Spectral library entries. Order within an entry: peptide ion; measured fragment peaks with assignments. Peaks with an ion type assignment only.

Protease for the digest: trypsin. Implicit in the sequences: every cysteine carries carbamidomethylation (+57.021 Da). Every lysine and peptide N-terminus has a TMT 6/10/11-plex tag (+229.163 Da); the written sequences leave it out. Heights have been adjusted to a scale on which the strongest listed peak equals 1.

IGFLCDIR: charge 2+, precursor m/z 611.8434
112.087 (0.020) (imm(R-NH3))
120.081 (0.028) (imm(F))
133.043 (0.033) (imm(C(cam)))
158.092 (0.058) (y1-NH3+)
175.118 (0.302) (y1+)
230.169 (0.327) (tag ion)
271.176 (0.080) (y2-NH3+)
276.064 (0.033) (internal-CD)
288.202 (1.000) (y2+)
315.258 (0.110) (a1+)
318.180 (0.017) (internal-GFL)
343.253 (0.107) (b1+)
389.148 (0.033) (internal-LCD)
400.274 (0.084) (b2+)
519.348 (0.072) (a3+)
547.342 (0.190) (b3+)
632.431 (0.028) (a4+)
660.426 (0.094) (b4+)
792.461 (0.027) (a5+)
820.456 (0.035) (b5+)
880.431 (0.066) (y7+)
935.482 (0.235) (b6+)
Conf.: very strong

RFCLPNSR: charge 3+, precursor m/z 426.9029
112.087 (0.174) (imm(R-NH3))
120.081 (0.626) (imm(F))
133.043 (0.280) (imm(C(cam)))
158.092 (0.223) (y1-NH3+)
175.119 (0.521) (y1+)
193.639 (0.138) (b1++)
230.170 (1.000) (tag ion)
262.150 (0.146) (y2+)
347.188 (0.168) (b3++)
456.220 (0.152) (y4-NH3+)
473.246 (0.719) (y4+)
516.313 (0.263) (b2-NH3+)
533.338 (0.245) (b2+)
676.341 (0.201) (b3-NH3+)
Conf.: very strong

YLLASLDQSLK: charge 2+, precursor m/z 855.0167
136.075 (0.034) (imm(Y))
230.170 (1.000) (tag ion)
365.237 (0.214) (a1+)
376.274 (0.432) (y1+)
393.232 (0.538) (b1+)
478.321 (0.141) (a2+)
489.358 (0.126) (y2+)
506.316 (0.502) (b2+)
576.389 (0.153) (y3+)
591.403 (0.065) (a3+)
619.399 (0.364) (b3+)
687.420 (0.095) (y4-NH3+)
690.436 (0.218) (b4+)
704.448 (0.271) (y4+)
759.458 (0.057) (b5-H2O+)
777.468 (0.175) (b5+)
819.476 (0.108) (y5+)
872.542 (0.033) (b6-H2O+)
890.552 (0.029) (b6+)
932.566 (0.061) (y6+)
1005.579 (0.150) (b7+)
1019.591 (0.127) (y7+)
1090.628 (0.125) (y8+)
1133.639 (0.034) (b8+)
1203.711 (0.093) (y9+)
1316.792 (0.061) (y10+)
Conf.: very strong